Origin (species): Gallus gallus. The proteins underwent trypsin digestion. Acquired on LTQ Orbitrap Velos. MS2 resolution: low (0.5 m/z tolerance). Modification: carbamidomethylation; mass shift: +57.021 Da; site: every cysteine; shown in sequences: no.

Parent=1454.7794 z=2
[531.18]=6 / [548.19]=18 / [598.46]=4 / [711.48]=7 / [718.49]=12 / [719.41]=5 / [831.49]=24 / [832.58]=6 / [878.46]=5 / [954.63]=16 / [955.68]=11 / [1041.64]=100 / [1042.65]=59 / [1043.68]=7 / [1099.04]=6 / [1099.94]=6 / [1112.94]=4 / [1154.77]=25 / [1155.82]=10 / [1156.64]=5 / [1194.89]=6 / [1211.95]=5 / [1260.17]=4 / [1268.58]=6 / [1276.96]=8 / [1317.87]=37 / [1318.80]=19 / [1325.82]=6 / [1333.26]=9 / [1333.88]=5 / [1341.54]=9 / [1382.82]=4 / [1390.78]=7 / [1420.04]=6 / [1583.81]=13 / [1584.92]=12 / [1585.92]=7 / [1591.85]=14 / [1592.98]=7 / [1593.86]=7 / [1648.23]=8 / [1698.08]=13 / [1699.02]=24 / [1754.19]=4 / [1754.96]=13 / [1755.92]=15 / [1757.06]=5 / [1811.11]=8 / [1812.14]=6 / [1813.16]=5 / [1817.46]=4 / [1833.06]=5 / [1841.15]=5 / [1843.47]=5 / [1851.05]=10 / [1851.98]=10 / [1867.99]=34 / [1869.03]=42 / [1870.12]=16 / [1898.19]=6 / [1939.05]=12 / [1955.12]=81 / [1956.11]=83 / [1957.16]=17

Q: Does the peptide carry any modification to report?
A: No, none to report.

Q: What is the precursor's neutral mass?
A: 2907.544 Da, which is the difference m/z − 1.00728 multiplied by 2.

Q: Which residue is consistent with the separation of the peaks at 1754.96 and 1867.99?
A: The gap equals 113.03 and corresponds to leucine or isoleucine (L/I), which has a residue mass of 113.08.

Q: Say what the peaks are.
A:
y9 1041.64
y17 isotope 1956.11
y17 1955.12
y9 isotope 1042.65
b17 isotope 1869.03
y11 1317.87
b17 1867.99
y10 1154.77
y7 831.49
y11 isotope 1318.80
y4 548.19
b9 954.63
b16 isotope 1755.92
b15 1591.85
b16 1754.96
y14 1698.08
y13 1583.81
y6 718.49
y13 isotope 1584.92
b9 isotope 955.68
y10 isotope 1155.82
b17-17 1851.05
b17-17 isotope 1851.98
y24(2+) 1341.54
y23(2+) 1276.96
y15 1811.11
b15 isotope 1592.98
b6 711.48
y25(2+) 1390.78
y15 isotope 1812.14
b13 1325.82
y16 1898.19
y7 isotope 832.58
y6 isotope 719.41
b5 598.46

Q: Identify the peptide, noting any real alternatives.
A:
* KVEQLIAGDGSLNHEYLPILGLPEFR: 99%

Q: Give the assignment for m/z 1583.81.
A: Peak m/z 1583.81 -> y13: the last 13 residues (HEYLPILGLPEFR), charge 1+.

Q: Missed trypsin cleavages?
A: Yes; the enzyme missed 1, after K1.

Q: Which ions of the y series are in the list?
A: y4, y6, y7, y9, y10, y11, y13, y14, y15, y16, y17, y23, y24 and y25.